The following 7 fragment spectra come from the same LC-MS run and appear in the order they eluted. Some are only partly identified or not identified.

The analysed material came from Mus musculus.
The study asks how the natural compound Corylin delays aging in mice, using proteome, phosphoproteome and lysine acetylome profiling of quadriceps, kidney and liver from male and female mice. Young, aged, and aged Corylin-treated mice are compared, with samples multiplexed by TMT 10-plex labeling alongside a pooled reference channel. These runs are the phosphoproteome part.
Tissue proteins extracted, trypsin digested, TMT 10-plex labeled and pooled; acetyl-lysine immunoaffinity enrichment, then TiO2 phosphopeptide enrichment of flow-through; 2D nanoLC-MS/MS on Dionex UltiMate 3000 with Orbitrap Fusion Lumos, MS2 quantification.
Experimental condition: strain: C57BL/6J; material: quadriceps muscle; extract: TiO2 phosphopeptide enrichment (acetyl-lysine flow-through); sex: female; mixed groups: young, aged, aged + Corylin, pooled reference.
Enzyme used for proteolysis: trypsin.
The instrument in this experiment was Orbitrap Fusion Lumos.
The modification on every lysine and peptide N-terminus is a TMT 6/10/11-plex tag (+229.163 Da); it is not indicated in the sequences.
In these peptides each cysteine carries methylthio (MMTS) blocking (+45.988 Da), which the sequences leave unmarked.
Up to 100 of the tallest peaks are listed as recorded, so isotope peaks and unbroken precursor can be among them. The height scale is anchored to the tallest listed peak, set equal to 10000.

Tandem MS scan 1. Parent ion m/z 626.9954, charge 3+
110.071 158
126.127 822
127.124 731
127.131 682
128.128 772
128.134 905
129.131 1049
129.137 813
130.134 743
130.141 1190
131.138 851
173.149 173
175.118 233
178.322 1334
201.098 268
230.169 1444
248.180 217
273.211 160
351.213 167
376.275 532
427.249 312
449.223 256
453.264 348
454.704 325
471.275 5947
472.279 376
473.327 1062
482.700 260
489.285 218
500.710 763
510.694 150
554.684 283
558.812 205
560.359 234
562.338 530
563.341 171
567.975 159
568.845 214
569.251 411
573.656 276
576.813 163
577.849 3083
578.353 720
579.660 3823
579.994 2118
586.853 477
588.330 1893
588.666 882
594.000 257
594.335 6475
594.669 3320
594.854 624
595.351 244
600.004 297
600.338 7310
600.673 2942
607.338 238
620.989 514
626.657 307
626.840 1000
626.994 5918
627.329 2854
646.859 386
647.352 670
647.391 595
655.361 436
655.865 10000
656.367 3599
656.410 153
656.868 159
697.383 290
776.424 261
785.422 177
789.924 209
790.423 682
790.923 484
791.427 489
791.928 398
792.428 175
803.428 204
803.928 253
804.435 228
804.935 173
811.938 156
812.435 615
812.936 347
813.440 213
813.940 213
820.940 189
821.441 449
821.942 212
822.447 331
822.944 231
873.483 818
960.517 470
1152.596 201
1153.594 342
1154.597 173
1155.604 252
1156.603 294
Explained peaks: 126.127 is reporter ion, 127.124 is reporter ion, 127.131 is reporter ion, 128.128 is reporter ion, 128.134 is reporter ion, 129.131 is reporter ion, 129.137 is reporter ion, 130.134 is reporter ion, 130.141 is reporter ion, 131.138 is reporter ion, 230.169 is tag ion, 351.213 is internal PPR, 376.275 is y1, 471.275 is b3-H3PO4, 472.279 is b3-H3PO4 isotope, 473.327 is y2, 558.812 is y8 2+, 560.359 is y3, 569.251 is b3, 594.335 is prec-H3PO4 3+, 594.669 is prec-H3PO4 3+ isotope, 607.338 is y9 2+, 620.989 is prec-H2O 3+, 626.994 is prec 3+, 627.329 is prec 3+ isotope, 646.859 is y10-H2O 2+, 647.352 is y10-NH3 2+, 647.391 is y4, 655.865 is y10 2+, 656.367 is y10 2+ isotope, 656.868 is y10 2+ 2nd isotope, 697.383 is y11-H3PO4 2+, 873.483 is y6, 960.517 is y7
Best hit: GTT[+79.9663]PPRSPESSPK
How sure: high, 95%

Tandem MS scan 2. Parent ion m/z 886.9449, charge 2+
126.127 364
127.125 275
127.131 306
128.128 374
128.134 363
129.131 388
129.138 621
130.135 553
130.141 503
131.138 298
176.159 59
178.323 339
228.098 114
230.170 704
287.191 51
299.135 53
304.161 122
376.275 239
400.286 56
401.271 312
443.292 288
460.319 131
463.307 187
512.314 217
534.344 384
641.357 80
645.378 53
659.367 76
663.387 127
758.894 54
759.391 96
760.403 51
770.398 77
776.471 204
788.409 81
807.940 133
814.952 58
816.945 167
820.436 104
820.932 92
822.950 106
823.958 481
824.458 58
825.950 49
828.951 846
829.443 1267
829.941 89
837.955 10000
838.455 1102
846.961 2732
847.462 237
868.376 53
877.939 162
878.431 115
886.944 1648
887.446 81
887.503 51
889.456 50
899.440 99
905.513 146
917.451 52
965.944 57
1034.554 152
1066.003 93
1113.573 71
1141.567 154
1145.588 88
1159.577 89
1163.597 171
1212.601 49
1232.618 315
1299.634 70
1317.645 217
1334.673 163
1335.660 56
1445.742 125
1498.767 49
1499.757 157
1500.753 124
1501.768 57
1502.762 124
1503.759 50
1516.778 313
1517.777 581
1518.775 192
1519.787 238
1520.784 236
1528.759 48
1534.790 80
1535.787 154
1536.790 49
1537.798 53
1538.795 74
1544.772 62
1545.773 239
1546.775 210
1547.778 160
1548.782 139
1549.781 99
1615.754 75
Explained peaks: 126.127 is reporter ion, 127.125 is reporter ion, 127.131 is reporter ion, 128.128 is reporter ion, 128.134 is reporter ion, 129.131 is reporter ion, 129.138 is reporter ion, 130.135 is reporter ion, 130.141 is reporter ion, 131.138 is reporter ion, 230.170 is tag ion, 287.191 is b1, 376.275 is y1, 443.292 is b2, 463.307 is y2, 512.314 is b3-H3PO4, 534.344 is y3, 641.357 is b4-H3PO4, 645.378 is y4-H2O, 663.387 is y4, 770.398 is b5-H3PO4, 776.471 is y5, 837.955 is prec-H3PO4 2+, 838.455 is prec-H3PO4 2+ isotope, 868.376 is b5, 877.939 is prec-H2O 2+, 886.944 is prec 2+, 887.446 is prec 2+ isotope, 899.440 is b6-H3PO4, 905.513 is y6, 1034.554 is y7, 1141.567 is b8-H3PO4, 1145.588 is y8-H2O, 1163.597 is y8, 1212.601 is b9-H3PO4, 1232.618 is y9-H3PO4, 1299.634 is b10-H3PO4
Best hit: GRS[+79.9663]EEELEASK
How sure: very high, 99%

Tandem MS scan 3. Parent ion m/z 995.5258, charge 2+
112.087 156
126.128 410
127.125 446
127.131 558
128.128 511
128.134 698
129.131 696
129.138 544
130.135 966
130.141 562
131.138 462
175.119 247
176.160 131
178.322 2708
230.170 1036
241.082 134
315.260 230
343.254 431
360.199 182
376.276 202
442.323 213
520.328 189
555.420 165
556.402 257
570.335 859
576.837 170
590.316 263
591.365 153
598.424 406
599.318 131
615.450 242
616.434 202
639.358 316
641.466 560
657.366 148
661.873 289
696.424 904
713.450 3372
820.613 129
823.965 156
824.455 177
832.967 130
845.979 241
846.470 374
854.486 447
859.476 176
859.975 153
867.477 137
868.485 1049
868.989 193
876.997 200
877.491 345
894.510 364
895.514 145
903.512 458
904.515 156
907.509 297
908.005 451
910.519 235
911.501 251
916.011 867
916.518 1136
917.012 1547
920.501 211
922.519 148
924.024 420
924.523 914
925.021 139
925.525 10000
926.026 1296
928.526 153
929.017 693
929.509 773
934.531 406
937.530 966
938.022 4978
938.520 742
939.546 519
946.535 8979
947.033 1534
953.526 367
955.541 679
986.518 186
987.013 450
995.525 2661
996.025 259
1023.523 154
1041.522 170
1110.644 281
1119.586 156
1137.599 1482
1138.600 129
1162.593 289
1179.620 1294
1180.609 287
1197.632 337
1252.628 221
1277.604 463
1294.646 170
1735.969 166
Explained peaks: 112.087 is R-NH3 immonium, 126.128 is reporter ion, 127.125 is reporter ion, 127.131 is reporter ion, 128.128 is reporter ion, 128.134 is reporter ion, 129.131 is reporter ion, 129.138 is reporter ion, 130.135 is reporter ion, 130.141 is reporter ion, 131.138 is reporter ion, 175.119 is y1, 230.170 is tag ion, 315.260 is a1, 343.254 is b1, 360.199 is y4, 442.323 is b2, 570.335 is y6, 576.837 is b8 2+, 590.316 is y12-H3PO4 2+, 598.424 is b3, 639.358 is y7-H3PO4, 661.873 is b10-H3PO4 2+, 696.424 is b4-NH3, 713.450 is b4, 823.965 is b14-H3PO4 2+, 859.476 is b15-H3PO4 2+, 859.975 is b15-H3PO4 2+ isotope, 922.519 is b6-NH3, 939.546 is b6, 946.535 is prec-H3PO4 2+, 947.033 is prec-H3PO4 2+ isotope, 953.526 is y10-H3PO4, 986.518 is prec-H2O 2+, 987.013 is prec-NH3 2+, 995.525 is prec 2+, 996.025 is prec 2+ isotope, 1179.620 is y12-H3PO4, 1277.604 is y12, 1294.646 is y13-H3PO4
Best hit: LVRDPEGRTS[+79.9663]PLGGAR
How sure: low, 60%
Competing matches: LVRDPEGRT[+79.9663]SPLGGAR (very low, 35%)
These differ only in where the modification sits.

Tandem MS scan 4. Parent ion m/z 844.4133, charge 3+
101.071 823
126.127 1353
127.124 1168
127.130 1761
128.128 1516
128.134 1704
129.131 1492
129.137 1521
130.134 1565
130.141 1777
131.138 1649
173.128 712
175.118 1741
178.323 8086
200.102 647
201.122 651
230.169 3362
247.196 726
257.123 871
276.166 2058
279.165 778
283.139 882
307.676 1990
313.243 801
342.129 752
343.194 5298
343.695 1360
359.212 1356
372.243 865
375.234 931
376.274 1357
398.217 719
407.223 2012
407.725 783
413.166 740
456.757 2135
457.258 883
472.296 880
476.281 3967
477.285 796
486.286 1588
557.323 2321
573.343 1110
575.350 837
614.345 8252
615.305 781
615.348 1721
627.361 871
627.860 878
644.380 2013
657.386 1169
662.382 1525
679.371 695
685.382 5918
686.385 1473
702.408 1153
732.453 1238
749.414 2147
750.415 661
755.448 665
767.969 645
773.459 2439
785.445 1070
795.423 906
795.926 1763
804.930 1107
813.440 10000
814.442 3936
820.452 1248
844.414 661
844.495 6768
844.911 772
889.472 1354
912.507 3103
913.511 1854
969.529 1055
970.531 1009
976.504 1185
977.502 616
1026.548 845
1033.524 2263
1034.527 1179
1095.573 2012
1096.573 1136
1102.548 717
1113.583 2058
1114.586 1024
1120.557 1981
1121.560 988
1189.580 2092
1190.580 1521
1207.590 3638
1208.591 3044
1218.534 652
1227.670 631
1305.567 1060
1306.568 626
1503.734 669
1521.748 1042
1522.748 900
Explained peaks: 101.071 is Q immonium, 126.127 is reporter ion, 127.124 is reporter ion, 127.130 is reporter ion, 128.128 is reporter ion, 128.134 is reporter ion, 129.131 is reporter ion, 129.137 is reporter ion, 130.134 is reporter ion, 130.141 is reporter ion, 131.138 is reporter ion, 173.128 is internal SI-CO, 175.118 is y1, 200.102 is internal AQ, 201.122 is internal SI, 230.169 is tag ion, 257.123 is internal GAQ, 276.166 is y2, 372.243 is b2, 375.234 is y3, 476.281 is y4, 477.285 is y4 isotope, 486.286 is b4, 557.323 is b5, 575.350 is y5, 614.345 is b6, 615.348 is b6 isotope, 657.386 is a7, 662.382 is y6, 685.382 is b7, 686.385 is b7 isotope, 749.414 is y7, 750.415 is y7 isotope, 785.445 is a8, 795.423 is b8-H2O, 813.440 is b8, 814.442 is b8 isotope, 820.452 is y8, 844.414 is prec 3+, 889.472 is y9-H3PO4, 912.507 is b9, 913.511 is b9 isotope, 969.529 is b10, 970.531 is b10 isotope, 976.504 is y10-H3PO4, 977.502 is y10-H3PO4 isotope, 1026.548 is b11, 1033.524 is y11-H3PO4, 1034.527 is y11-H3PO4 isotope, 1095.573 is b12-H2O, 1096.573 is b12-H2O isotope, 1113.583 is b12, 1114.586 is b12 isotope, 1120.557 is y12-H3PO4, 1121.560 is y12-H3PO4 isotope, 1207.590 is y13-H3PO4, 1208.591 is y13-H3PO4 isotope, 1218.534 is y12, 1305.567 is y13, 1306.568 is y13 isotope, 1521.748 is y17-H3PO4, 1522.748 is y17-H3PO4 isotope
Best hit: AAGGAGAQVGGSISSGSS[+79.9663]ASSVTVTR
How sure: low, 60%
Competing matches: AAGGAGAQVGGSISSGS[+79.9663]SASSVTVTR (low, 40%)
These differ only in where the modification sits.

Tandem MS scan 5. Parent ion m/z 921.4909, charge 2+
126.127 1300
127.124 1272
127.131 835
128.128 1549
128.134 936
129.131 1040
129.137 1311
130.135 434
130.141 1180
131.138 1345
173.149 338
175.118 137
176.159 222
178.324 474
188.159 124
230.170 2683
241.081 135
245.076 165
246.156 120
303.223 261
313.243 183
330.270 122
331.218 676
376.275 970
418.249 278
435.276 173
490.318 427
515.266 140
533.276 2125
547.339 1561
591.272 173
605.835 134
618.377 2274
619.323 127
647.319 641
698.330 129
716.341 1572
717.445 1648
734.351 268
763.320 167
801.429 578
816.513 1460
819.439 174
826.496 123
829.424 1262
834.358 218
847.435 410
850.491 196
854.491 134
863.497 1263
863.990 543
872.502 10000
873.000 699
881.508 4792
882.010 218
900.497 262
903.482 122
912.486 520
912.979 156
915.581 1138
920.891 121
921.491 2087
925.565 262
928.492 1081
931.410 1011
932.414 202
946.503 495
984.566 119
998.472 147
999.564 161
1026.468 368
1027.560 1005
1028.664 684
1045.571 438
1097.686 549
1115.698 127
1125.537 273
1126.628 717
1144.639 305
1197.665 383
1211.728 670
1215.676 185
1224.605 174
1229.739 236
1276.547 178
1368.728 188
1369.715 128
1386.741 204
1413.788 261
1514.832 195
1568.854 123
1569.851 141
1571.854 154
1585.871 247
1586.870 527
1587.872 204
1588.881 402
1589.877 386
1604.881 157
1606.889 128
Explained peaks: 126.127 is reporter ion, 127.124 is reporter ion, 127.131 is reporter ion, 128.128 is reporter ion, 128.134 is reporter ion, 129.131 is reporter ion, 129.137 is reporter ion, 130.135 is reporter ion, 130.141 is reporter ion, 131.138 is reporter ion, 230.170 is tag ion, 303.223 is a1, 331.218 is b1, 376.275 is y1, 418.249 is b2, 490.318 is y2, 515.266 is b3-H2O, 533.276 is b3, 547.339 is y3, 618.377 is y4, 619.323 is a4, 647.319 is b4, 716.341 is b5-H3PO4, 717.445 is y5, 816.513 is y6, 829.424 is b6-H3PO4, 872.502 is prec-H3PO4 2+, 873.000 is prec-H3PO4 2+ isotope, 912.486 is prec-H2O 2+, 915.581 is y7, 921.491 is prec 2+, 928.492 is b7-H3PO4, 998.472 is a7, 1026.468 is b7, 1027.560 is b8-H3PO4, 1028.664 is y8, 1097.686 is y9-H3PO4, 1125.537 is b8, 1126.628 is b9-H3PO4, 1197.665 is b10-H3PO4, 1211.728 is y10-H3PO4, 1224.605 is b9, 1368.728 is b12-H3PO4, 1413.788 is y12-H3PO4
Best hit: TSDNS[+79.9663]IVVVAGNK
How sure: very high, 99%

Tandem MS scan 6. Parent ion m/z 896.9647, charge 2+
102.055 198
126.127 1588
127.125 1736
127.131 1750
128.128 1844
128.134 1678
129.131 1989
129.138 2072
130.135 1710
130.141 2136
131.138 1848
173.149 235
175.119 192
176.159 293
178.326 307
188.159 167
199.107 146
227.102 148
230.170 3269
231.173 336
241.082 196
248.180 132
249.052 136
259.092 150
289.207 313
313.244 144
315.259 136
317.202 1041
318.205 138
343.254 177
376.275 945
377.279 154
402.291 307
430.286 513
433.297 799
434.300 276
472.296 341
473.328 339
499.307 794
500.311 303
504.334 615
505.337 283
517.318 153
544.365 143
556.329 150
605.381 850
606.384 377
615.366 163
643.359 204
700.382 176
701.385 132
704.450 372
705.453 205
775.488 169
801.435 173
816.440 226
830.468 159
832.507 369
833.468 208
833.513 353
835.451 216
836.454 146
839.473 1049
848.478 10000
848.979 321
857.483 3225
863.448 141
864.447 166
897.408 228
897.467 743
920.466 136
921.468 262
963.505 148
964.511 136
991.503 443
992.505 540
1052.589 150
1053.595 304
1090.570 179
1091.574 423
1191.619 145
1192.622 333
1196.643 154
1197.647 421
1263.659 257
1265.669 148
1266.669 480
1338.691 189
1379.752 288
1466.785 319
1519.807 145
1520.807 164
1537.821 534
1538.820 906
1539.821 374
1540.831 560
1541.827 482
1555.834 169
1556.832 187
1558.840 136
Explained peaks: 126.127 is reporter ion, 127.125 is reporter ion, 127.131 is reporter ion, 128.128 is reporter ion, 128.134 is reporter ion, 129.131 is reporter ion, 129.138 is reporter ion, 130.135 is reporter ion, 130.141 is reporter ion, 131.138 is reporter ion, 230.170 is tag ion, 231.173 is tag ion isotope, 289.207 is a1, 317.202 is b1, 318.205 is b1 isotope, 376.275 is y1, 377.279 is y1 isotope, 402.291 is a2, 430.286 is b2, 433.297 is y2, 434.300 is y2 isotope, 499.307 is b3-H2O, 500.311 is b3-H2O isotope, 504.334 is y3, 505.337 is y3 isotope, 517.318 is b3, 556.329 is b4-H2O, 605.381 is y4, 606.384 is y4 isotope, 643.359 is b5-H3PO4, 700.382 is b6-H3PO4, 701.385 is b6-H3PO4 isotope, 704.450 is y5, 705.453 is y5 isotope, 775.488 is y6, 832.507 is y7, 833.513 is y7 isotope, 863.448 is b7-H3PO4, 920.466 is b8-H3PO4, 991.503 is b9-H3PO4, 992.505 is b9-H3PO4 isotope, 1052.589 is y9, 1090.570 is b10-H3PO4, 1191.619 is b11-H3PO4, 1265.669 is y12-H3PO4
Best hit: SLSGS[+79.9663]GYGAVTAGK
How sure: high, 90%
Competing matches: SLS[+79.9663]GSGYGAVTAGK (very low, 10%)
These differ only in where the modification sits.

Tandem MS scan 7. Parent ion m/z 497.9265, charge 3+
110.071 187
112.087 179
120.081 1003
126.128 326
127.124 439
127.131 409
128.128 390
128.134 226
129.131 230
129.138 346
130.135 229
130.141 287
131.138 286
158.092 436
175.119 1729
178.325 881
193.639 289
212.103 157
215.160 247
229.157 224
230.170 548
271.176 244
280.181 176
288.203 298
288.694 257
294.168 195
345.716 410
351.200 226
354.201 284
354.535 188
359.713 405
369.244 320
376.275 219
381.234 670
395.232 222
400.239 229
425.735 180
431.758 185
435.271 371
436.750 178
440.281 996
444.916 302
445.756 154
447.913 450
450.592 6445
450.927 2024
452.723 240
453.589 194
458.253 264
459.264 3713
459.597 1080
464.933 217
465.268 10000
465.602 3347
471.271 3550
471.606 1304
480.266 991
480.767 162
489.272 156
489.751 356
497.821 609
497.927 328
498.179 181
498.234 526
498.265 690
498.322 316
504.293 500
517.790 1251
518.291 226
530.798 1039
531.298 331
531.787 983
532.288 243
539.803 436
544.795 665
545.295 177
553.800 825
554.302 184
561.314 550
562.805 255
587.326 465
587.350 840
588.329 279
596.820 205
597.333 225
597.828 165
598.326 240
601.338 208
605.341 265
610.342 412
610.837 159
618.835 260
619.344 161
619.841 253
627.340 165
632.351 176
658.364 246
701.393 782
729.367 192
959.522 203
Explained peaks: 112.087 is R-NH3 immonium, 120.081 is F immonium, 126.128 is reporter ion, 127.124 is reporter ion, 127.131 is reporter ion, 128.128 is reporter ion, 128.134 is reporter ion, 129.131 is reporter ion, 129.138 is reporter ion, 130.135 is reporter ion, 130.141 is reporter ion, 131.138 is reporter ion, 158.092 is y1-NH3, 175.119 is y1, 193.639 is b1 2+, 229.157 is b2 2+, 230.170 is tag ion, 271.176 is y2-NH3, 288.203 is y2, 351.200 is b4-NH3 2+, 359.713 is b4 2+, 395.232 is b5 2+, 435.271 is y3, 436.750 is b6-H3PO4 2+, 440.281 is b2-NH3, 465.268 is prec-H3PO4 3+, 465.602 is prec-H3PO4 3+ isotope, 480.266 is b7-H3PO4 2+, 480.767 is b7-H3PO4 2+ isotope, 497.927 is prec 3+, 504.293 is y4-H2O, 553.800 is b8-H3PO4 2+, 554.302 is b8-H3PO4 2+ isotope, 587.350 is b3-NH3, 605.341 is y5-H3PO4, 610.342 is b9-H3PO4 2+, 701.393 is b4-NH3, 959.522 is b7-H3PO4
Best hit: RAFNAT[+79.9663]SFLR
How sure: low, 55%
Competing matches: RAFNATS[+79.9663]FLR (low, 45%)
These differ only in where the modification sits.